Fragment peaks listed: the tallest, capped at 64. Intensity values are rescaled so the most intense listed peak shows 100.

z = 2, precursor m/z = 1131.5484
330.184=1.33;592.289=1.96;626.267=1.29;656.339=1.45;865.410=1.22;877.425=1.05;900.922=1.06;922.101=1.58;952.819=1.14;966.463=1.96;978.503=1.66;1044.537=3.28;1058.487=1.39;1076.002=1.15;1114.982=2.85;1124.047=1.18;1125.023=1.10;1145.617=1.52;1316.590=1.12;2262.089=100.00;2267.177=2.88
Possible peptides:
1. LREEAEHLFETLSDQMWK - about even, 60%
Observed mass: 2261.082 Da
Labelled peaks: y4 = 592.289 | b7 = 865.410 | b8 = 978.503 | b17++ = 1058.487 | precursor = 2262.089

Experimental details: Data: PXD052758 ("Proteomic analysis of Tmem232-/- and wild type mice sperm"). Taxon: Mus musculus. Recorded for this sample: material: sperm from caudal epididymis; time: 8 weeks old; multiplexed genotypes: Tmem232 knockout and wild type. The proteins were cleaved with trypsin. Instrument | timsTOF Pro. Where isotope peaks gave a fragment's charge, it was converted to its singly charged m/z.